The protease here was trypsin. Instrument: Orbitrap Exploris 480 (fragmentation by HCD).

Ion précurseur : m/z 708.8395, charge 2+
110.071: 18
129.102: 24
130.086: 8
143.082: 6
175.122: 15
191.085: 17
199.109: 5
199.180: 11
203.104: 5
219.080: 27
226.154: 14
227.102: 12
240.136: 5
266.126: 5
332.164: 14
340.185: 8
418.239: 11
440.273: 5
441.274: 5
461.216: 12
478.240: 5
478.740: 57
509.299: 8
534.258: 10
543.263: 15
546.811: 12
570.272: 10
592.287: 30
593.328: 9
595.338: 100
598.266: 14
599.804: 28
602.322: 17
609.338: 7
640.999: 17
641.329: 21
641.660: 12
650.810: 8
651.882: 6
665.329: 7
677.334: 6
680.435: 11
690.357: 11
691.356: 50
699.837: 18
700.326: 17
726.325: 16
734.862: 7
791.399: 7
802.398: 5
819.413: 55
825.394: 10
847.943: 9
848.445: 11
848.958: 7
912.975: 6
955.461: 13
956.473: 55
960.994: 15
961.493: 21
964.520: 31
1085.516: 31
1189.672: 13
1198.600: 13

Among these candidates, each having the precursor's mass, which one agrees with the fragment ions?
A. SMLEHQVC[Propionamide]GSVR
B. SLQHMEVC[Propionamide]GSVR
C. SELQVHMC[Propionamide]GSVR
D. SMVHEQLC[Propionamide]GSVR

Chosen: A (SMLEHQVC[Propionamide]GSVR). How many b and y ions match? 16 for A, 7 for B, 5 for C and 8 for D.

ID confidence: fairly confident
Fragment matches: {"110.071": "immonium H", "191.085": "a2", "219.080": "b2", "266.126": "internal-HQ", "332.164": "b3", "418.239": "y4", "478.740": "y8 2+", "534.258": "y9-H2O 2+", "543.263": "y9 2+", "570.272": "a5", "592.287": "y5", "598.266": "b5", "599.804": "y10 2+", "665.329": "y11 2+", "691.356": "y6", "699.837": "precursor-H2O 2+", "700.326": "precursor-NH3 2+", "726.325": "b6", "819.413": "y7", "825.394": "b7", "956.473": "y8", "1085.516": "y9", "1198.600": "y10"}